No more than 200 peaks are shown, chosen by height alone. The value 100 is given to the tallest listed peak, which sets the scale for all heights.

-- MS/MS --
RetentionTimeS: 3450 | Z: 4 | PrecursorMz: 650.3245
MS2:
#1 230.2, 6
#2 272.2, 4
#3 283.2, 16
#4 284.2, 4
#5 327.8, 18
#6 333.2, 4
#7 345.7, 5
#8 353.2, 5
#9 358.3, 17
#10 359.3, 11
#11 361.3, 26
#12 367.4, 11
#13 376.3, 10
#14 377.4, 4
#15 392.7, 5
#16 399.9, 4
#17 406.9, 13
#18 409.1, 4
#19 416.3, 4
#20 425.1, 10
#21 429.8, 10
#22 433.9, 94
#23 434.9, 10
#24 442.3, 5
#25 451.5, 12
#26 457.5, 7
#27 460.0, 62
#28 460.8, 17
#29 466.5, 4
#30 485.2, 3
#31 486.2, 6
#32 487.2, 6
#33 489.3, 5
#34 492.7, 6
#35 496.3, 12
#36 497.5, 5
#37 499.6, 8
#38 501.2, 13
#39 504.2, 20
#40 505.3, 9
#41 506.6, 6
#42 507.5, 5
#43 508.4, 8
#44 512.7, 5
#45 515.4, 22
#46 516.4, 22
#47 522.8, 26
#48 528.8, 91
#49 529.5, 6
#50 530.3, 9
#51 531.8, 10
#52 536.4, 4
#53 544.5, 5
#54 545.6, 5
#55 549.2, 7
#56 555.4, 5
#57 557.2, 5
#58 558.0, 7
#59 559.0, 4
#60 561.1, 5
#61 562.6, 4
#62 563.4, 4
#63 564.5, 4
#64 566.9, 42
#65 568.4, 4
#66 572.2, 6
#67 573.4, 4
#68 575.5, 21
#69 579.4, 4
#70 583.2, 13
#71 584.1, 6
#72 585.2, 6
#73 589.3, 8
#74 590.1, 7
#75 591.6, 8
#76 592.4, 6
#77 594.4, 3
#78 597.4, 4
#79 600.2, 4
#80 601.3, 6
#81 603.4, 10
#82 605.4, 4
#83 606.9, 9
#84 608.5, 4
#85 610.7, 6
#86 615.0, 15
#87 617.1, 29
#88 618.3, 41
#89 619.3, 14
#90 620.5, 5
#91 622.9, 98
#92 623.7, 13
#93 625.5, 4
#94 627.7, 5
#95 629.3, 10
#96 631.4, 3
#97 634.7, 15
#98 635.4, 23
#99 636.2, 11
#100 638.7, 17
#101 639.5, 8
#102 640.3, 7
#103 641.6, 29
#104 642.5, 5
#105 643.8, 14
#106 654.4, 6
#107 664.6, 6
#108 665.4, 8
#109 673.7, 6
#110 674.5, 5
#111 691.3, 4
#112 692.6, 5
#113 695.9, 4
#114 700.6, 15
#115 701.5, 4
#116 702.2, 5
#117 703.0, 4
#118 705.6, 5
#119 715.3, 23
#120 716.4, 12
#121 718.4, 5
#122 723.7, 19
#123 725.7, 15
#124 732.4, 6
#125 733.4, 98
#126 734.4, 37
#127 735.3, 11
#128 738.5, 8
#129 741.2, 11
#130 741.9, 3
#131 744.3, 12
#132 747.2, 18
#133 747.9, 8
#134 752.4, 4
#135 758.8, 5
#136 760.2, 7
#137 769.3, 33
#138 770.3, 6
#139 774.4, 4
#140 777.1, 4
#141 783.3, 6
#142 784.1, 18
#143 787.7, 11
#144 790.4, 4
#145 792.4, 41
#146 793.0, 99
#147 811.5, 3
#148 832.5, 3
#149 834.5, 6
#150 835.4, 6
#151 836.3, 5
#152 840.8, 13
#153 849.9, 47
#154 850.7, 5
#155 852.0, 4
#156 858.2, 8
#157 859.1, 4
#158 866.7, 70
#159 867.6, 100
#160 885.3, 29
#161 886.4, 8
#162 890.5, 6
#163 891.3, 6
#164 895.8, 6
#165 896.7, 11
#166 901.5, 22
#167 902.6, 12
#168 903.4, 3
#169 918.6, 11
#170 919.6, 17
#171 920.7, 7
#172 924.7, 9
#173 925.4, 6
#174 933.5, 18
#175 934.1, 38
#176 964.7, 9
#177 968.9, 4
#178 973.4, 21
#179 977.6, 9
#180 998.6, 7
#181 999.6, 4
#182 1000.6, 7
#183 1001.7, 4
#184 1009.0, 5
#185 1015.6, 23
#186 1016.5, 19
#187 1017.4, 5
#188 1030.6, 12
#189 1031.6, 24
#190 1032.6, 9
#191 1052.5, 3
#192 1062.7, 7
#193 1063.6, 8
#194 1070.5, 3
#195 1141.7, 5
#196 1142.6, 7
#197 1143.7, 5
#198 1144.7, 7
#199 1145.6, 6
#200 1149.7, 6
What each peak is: 359.3: y3 | 496.3: y4 | 583.2: y5 | 654.4: y6 | 433.9: y8++ | 1149.7: y11 | 575.5: y11++ | 643.8: y12++ | 700.6: y13++ | 792.4: y15++ | 528.8: y15+++ | 849.9: y16++ | 885.3: y17++ | 933.5: y18++ | 622.9: y18+++ | 361.3: b1 | 515.4: b3 | 733.4: b5 | 901.5: b7 | 1015.6: b8 | 725.7: b12++ | 333.2: a1 | 769.3: y7 or b13++ | 866.7: b15++ or y8 | 497.5: y4 isotope | 584.1: y5 isotope | 734.4: b5 isotope | 902.6: b7 isotope
Putative peptide: (tmt)-MPGMSPANPSLHSPVPDASHSPR
Confidence: 99%
Alternatives: none close
Mods: a TMT 6/10/11-plex tag on the N-terminus; Molecular formula: C108[13C]4H177N32[15N]O34S2; Monoisotopic mass: 2597.2682 Da; Intensity explained: 34%; Protein match: Mediator of RNA polymerase II transcription subunit 14 (MED14, O60244); Position in protein: 1124-1146; Organism: Homo sapiens; Measured neutral mass: 2597.269 Da

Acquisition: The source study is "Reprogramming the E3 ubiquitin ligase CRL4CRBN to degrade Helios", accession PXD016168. The biological source of the sample is Homo sapiens. Conditions of this sample: run type: fraction series; strain: Jurkat; material: cells; health: T-cell acute lymphoblastic leukemia cell line; time: 4 hours; tmt channels: vehicle (DMSO) x3, ALV1 1 µM, ALV2 1 µM; fraction: 11. The protein sample was treated with trypsin for digestion. Precursors were fragmented using CID; instrument: Orbitrap Fusion Lumos. Fragments were measured at unit resolution, so match them within 0.5 m/z.